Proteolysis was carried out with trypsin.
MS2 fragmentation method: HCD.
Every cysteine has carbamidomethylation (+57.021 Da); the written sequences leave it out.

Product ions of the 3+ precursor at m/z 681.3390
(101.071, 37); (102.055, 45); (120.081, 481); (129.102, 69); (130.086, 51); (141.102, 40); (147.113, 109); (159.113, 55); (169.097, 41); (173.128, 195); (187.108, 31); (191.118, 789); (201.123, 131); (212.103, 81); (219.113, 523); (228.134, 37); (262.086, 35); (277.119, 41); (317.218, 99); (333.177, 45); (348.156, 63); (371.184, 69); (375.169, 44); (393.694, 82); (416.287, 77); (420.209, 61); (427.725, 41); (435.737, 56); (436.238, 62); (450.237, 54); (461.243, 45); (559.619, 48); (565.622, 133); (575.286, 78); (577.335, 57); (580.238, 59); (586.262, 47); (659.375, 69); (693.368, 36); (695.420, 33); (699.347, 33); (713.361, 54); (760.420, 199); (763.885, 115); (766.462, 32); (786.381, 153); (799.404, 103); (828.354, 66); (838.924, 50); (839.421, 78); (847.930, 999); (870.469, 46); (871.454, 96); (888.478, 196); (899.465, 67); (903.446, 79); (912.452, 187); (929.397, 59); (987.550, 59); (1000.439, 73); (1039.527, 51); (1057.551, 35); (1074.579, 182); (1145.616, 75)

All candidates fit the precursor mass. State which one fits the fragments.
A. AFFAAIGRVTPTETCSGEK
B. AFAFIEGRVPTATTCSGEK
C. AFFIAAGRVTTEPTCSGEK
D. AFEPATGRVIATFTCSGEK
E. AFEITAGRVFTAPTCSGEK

The answer is AFEPATGRVIATFTCSGEK, option D. How many b and y ions does each candidate match? 7 for A, 6 for B, 7 for C, 14 for D and 9 for E.

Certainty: 0.99
Ions assigned: y16(2+) = 847.930 | a2 = 191.118 | b2 = 219.113 | immonium F = 120.081 | y17(2+) = 912.452 | y16(3+) = 565.622 | y14(2+) = 763.885 | y1 = 147.113 | y15(2+) = 799.404 | y17-H2O(2+) = 903.446 | y16-NH3(2+) = 839.421 | y9 = 1000.439 | y1-H2O = 129.102 | y7 = 828.354 | b3 = 348.156 | y4 = 420.209 | y5 = 580.238 | y8 = 929.397 | y13(2+) = 713.361 | y1-NH3 = 130.086 | y16-H2O(2+) = 838.924 | y3 = 333.177 | immonium E = 102.055 | internal PA = 169.097 | internal FE = 277.119 | internal PA-CO = 141.102 | internal TC = 262.086